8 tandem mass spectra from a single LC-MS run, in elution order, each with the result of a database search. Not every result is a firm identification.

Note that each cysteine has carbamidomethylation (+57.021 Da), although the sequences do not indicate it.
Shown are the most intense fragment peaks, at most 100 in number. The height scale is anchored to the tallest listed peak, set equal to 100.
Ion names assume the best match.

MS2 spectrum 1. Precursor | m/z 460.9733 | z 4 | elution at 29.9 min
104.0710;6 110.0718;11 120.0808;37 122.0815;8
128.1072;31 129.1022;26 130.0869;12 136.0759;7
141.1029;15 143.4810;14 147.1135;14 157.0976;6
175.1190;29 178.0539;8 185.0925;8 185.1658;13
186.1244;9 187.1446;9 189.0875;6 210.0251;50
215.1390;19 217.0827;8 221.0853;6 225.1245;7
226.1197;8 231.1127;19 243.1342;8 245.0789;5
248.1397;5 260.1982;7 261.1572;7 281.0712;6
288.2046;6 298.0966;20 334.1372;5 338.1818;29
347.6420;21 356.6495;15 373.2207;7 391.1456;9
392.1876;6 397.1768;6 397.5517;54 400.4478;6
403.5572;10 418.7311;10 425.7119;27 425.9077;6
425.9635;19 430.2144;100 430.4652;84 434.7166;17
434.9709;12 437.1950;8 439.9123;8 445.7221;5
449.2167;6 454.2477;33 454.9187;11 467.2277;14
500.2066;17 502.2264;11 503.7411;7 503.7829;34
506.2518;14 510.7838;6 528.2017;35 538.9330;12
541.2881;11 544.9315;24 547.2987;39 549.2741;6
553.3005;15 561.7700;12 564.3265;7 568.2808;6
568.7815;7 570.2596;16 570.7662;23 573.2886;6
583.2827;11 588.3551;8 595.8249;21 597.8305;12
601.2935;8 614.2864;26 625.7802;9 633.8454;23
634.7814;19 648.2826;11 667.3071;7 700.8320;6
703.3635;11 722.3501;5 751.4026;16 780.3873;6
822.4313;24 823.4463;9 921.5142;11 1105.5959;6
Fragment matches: none
Peptide call: no peptide assigned

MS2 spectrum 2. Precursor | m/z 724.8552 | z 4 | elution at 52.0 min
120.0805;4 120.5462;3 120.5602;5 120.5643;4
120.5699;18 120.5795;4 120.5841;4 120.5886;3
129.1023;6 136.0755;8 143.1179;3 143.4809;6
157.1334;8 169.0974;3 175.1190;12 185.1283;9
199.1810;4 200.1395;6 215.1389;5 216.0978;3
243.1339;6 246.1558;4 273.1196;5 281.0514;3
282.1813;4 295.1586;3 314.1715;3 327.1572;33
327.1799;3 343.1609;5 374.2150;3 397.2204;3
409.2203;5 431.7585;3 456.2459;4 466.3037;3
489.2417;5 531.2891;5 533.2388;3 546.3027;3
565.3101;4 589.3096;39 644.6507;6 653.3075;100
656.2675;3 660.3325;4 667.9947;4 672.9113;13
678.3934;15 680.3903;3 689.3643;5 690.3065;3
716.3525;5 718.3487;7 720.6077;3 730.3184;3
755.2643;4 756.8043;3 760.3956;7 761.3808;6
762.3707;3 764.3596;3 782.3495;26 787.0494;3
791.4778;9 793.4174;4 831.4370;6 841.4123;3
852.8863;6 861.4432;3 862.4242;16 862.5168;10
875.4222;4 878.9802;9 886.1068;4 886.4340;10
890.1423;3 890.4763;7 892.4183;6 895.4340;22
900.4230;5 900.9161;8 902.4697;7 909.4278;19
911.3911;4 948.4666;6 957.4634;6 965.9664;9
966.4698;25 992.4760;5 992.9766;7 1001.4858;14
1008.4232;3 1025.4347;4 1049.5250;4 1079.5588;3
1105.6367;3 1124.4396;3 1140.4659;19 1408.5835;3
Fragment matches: 136.0755 Imm-Y | 157.1334 internal AL-28 | 169.0974 internal PA | 175.1190 y1 | 185.1283 internal AL | 215.1389 internal LE-28 | 216.0978 b2 | 243.1339 internal LE | 246.1558 y2 | 273.1196 b3 | 282.1813 internal PAL | 295.1586 y5-64^2 | 314.1715 internal ALE | 327.1572 y5^2 | 397.2204 internal PGNK | 409.2203 y3 | 466.3037 internal PALIA | 533.2388 b5 | 565.3101 internal PGNKPA | 589.3096 y5-64 | 653.3075 y5 | 718.3487 y6-64 | 730.3184 b8-18 | 782.3495 y6 | 793.4174 y14-17^2 | 831.4370 y7-64 | 852.8863 b17^2 | 878.9802 y16^2 | 895.4340 y7 | 900.4230 b18-18^2 | 900.9161 b18-17^2 | 902.4697 y8-64 | 909.4278 b18^2 | 911.3911 b9 | 948.4666 y8-18 | 957.4634 b19-17^2 | 965.9664 b19^2 | 966.4698 y8 | 992.4760 b20-18^2 | 992.9766 b20-17^2 | 1001.4858 b20^2 | 1025.4347 b10 | 1049.5250 b21-17^2 | 1079.5588 y9 | 1140.4659 b11 | 1408.5835 b14
Peptide call: TNGIM[Oxidation]TGGYNDPGNKPALIALEPM[Oxidation]YAR - 99%
Modifications: oxidation on M5 and oxidation on M24; Molecular formula: C125H198N34O41S2; Error: +0.8 ppm; Backbone bonds with an ion: 16 of 26; Order not shown by the fragments: T1-N2, I4-M5, T6-Y9, P12-N14, K15-A17, P23-M24

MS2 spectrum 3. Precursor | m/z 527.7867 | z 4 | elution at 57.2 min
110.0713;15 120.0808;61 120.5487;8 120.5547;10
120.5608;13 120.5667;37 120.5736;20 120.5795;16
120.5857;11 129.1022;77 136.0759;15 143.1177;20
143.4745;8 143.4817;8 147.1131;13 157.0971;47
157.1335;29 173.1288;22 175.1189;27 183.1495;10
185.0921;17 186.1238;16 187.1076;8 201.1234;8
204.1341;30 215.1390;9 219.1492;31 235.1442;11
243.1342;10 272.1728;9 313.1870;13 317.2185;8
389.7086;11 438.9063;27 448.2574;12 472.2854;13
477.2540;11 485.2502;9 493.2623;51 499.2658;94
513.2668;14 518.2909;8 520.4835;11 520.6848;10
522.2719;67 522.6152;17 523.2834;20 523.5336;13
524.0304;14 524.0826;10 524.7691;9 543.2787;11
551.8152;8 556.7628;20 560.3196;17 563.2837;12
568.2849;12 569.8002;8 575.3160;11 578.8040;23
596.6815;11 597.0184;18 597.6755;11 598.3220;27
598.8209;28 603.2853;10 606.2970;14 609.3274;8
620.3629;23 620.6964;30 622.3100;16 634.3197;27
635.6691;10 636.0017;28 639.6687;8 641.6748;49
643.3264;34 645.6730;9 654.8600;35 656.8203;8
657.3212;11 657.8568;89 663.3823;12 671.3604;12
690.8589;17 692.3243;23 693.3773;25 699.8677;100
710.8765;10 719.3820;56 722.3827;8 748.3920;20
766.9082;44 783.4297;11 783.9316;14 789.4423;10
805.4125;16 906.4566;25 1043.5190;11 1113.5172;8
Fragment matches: none
Peptide call: not identified

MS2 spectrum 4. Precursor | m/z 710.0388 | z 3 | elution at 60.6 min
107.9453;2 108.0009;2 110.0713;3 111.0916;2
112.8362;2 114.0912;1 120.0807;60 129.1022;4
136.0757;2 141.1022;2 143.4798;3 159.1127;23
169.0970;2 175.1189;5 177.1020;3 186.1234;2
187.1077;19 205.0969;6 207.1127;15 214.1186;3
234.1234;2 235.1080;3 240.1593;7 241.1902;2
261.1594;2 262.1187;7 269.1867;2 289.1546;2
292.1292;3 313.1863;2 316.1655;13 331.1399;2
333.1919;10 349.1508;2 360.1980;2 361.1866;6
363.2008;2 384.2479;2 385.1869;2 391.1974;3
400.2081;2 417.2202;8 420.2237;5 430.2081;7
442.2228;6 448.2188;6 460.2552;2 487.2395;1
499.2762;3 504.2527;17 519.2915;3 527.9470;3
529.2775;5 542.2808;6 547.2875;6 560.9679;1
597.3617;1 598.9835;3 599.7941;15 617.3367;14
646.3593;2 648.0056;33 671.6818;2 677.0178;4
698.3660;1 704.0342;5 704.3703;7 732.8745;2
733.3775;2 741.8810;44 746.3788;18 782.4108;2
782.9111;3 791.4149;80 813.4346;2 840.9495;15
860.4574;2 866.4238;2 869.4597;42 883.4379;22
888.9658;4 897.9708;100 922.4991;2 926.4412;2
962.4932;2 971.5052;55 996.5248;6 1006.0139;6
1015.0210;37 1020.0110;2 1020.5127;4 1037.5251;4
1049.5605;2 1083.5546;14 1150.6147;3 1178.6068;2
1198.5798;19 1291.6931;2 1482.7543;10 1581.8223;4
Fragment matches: none
Peptide call: unassigned

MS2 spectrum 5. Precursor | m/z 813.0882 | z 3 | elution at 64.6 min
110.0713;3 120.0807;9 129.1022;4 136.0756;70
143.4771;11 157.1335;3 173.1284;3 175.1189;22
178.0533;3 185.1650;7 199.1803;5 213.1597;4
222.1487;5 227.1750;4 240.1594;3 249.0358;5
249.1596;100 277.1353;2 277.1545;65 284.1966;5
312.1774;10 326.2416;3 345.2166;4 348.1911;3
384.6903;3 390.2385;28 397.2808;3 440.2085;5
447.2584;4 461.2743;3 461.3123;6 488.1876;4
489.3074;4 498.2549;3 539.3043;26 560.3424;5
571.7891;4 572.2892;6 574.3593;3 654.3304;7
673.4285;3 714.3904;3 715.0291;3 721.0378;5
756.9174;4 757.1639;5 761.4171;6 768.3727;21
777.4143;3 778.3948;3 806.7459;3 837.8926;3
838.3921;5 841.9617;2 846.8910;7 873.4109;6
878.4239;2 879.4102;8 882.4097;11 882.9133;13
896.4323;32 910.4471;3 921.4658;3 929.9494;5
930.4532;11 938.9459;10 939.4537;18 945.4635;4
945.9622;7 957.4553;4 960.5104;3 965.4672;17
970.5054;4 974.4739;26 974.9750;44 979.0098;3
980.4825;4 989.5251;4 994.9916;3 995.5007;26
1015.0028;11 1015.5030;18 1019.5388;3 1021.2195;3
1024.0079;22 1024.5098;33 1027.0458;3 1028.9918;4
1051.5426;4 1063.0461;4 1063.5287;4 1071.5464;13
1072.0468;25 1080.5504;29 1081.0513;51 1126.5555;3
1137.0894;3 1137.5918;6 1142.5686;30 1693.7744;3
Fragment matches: 110.0713 Imm-H | 120.0807 Imm-F | 129.1022 y1-18 | 136.0756 Imm-Y | 185.1650 internal VI-28 | 199.1803 internal IL-28 | 213.1597 internal VI | 227.1750 internal IL | 249.1596 a2 | 277.1545 b2 | 284.1966 internal LAV | 348.1911 y3 | 390.2385 b3 | 397.2808 internal ILAV | 461.2743 b4 | 560.3424 b5 | 673.4285 b6 | 721.0378 y18^3 | 882.9133 y14^2 | 930.4532 y15-18^2 | 939.4537 y15^2 | 980.4825 y16-17^2 | 1015.5030 y17-18^2 | 1024.5098 y17^2 | 1072.0468 y18-18^2 | 1081.0513 y18^2 | 1137.5918 y19^2
Peptide call: YILAVIFTFMQMHFIFSNSK - 65%

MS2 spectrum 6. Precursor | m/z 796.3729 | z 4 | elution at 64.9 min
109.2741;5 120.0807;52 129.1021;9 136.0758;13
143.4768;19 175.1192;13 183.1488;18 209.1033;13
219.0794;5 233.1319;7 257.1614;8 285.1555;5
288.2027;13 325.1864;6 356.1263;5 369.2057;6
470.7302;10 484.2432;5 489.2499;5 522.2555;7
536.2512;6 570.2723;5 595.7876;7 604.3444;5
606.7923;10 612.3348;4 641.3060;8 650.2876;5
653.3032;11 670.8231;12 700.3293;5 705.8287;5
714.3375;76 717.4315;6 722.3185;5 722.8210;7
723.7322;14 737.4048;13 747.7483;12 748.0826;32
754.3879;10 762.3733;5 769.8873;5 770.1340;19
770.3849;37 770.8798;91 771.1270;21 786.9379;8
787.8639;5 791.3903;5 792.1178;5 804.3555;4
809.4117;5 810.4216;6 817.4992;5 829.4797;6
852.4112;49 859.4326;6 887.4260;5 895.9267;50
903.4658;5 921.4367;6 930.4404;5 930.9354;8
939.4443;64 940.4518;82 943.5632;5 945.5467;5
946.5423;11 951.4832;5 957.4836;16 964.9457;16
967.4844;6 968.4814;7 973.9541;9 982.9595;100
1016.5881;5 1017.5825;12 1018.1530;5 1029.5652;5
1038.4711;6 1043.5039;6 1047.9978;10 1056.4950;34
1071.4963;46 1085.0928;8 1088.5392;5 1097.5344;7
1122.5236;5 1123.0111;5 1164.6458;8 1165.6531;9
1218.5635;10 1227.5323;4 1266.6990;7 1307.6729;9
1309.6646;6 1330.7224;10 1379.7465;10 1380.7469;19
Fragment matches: 120.0807 Imm-F | 136.0758 Imm-Y | 175.1192 y1 | 209.1033 internal HA | 219.0794 b2 | 369.2057 y6^2 | 470.7302 b9^2 | 536.2512 b10^2 | 570.2723 b5 | 606.7923 y10^2 | 641.3060 b6 | 653.3032 b12^2 | 670.8231 y11^2 | 705.8287 y12-17^2 | 714.3375 y12^2 | 737.4048 y6 | 754.3879 b7 | 762.3733 y13-17^2 | 770.8798 y13^2 | 792.1178 precursor-17^4 | 852.4112 y14^2 | 895.9267 y15^2 | 930.4404 y16-18^2 | 930.9354 y16-17^2 | 939.4443 y16^2 | 940.4518 b9 | 973.9541 y17-18^2 | 982.9595 y17^2 | 1043.5039 a10 | 1056.4950 y18^2 | 1071.4963 b10 | 1218.5635 b11
Peptide call: MSTLHALADMFSSSYLSQSLCDTFASRR - 99%
Modifications: only the fixed ones; Molecular formula: C135H212N38O45S3; Error: -0.2 ppm; Backbone bonds with an ion: 16 of 27; Order not shown by the fragments: M1-S2, T3-H5, A8-D9, S19-D22, T23-R27

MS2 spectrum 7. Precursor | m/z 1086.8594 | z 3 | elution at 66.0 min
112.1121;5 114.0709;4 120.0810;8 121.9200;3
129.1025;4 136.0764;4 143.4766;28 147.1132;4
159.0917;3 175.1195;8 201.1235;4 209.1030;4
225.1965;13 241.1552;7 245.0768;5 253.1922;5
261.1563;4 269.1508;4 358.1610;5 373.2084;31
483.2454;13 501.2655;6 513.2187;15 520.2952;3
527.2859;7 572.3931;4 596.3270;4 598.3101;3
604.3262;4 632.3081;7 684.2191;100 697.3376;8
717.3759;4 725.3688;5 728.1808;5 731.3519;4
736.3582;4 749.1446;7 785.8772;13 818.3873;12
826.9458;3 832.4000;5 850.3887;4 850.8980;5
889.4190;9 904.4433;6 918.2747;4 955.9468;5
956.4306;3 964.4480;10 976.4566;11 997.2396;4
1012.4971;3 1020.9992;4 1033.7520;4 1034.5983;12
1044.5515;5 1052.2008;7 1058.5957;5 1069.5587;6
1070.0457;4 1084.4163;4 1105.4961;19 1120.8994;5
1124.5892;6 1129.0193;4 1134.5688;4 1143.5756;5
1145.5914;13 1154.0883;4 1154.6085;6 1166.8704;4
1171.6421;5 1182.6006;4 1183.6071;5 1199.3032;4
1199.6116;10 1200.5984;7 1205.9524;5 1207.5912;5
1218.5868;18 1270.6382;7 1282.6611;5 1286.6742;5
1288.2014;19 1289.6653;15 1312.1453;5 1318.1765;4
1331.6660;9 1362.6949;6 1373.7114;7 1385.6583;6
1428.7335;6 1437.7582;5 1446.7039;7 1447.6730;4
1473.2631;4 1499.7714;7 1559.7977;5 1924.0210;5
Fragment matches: none
Peptide call: unknown

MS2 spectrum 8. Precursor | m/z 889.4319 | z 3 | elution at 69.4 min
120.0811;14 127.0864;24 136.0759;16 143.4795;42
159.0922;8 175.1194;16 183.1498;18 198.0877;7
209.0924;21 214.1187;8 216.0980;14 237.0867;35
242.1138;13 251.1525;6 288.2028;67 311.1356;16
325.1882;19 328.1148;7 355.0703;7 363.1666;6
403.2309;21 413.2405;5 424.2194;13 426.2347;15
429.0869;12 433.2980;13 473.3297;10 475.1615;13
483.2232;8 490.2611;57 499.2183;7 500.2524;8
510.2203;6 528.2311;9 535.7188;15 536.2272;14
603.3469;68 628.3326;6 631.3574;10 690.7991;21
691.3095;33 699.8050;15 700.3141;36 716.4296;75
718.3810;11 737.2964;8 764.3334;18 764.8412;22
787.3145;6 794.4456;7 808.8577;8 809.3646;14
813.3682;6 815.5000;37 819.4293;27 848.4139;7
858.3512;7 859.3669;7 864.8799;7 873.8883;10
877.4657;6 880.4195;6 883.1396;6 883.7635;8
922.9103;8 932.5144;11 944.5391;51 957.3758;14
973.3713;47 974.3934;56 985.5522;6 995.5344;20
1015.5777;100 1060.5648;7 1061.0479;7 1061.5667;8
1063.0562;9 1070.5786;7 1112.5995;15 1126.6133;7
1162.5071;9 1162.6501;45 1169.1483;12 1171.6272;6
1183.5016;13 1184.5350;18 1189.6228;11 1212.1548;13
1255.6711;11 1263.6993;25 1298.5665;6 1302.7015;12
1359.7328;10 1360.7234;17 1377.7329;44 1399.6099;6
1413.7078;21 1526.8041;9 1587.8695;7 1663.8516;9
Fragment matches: none
Peptide call: no peptide assigned

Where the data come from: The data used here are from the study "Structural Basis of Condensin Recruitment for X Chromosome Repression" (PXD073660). The biological source of the sample is Caenorhabditis elegans. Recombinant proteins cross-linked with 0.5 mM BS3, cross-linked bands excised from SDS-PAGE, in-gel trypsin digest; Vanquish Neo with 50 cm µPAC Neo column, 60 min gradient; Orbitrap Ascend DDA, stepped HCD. Experimental condition: treatment: BS3 cross-linking; dose: 0.5 mM BS3; extract: in-gel trypsin digest of cross-linked bands. Proteins were proteolysed with trypsin. The mass spectrometer was Orbitrap Ascend.